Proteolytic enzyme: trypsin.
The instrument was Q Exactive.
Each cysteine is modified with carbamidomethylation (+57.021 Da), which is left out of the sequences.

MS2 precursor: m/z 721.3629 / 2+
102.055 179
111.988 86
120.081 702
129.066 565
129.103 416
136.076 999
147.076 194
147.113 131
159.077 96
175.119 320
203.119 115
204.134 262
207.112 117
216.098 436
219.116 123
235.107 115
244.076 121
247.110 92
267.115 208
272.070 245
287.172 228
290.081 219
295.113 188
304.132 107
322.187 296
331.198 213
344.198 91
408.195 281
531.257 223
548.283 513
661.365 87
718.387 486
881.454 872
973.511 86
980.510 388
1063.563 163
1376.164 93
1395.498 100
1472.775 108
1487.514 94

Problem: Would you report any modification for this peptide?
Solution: Modified: yes (oxidation on M5).

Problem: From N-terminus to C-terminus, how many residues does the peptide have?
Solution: Residue count: 13.

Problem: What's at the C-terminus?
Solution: Arginine (R).

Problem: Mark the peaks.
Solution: 175.12 -> y1 +R; 322.19 -> y2 +F; 548.28 -> y4 +PE; 661.37 -> y5 +I; 718.39 -> y6 +G; 881.45 -> y7 +Y; 980.51 -> y8 +V; 159.08 -> b2 +TG; 216.10 -> b3 +G; 531.26 -> y4-NH3; 1063.56 -> y9-CH4SO; 219.12 -> internal VM(+15.99)-CO; 247.11 -> internal VM(+15.99); 304.13 -> internal GVM(+15.99); 102.06 -> immonium E; 120.08 -> immonium F; 136.08 -> immonium Y

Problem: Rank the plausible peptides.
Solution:
  TGGVM(+15.99)VYGIPEFR - 99%

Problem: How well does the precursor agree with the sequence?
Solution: Against the calculated m/z of 721.3608, the error is +2.8 ppm.

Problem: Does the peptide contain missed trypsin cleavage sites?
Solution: Zero missed sites.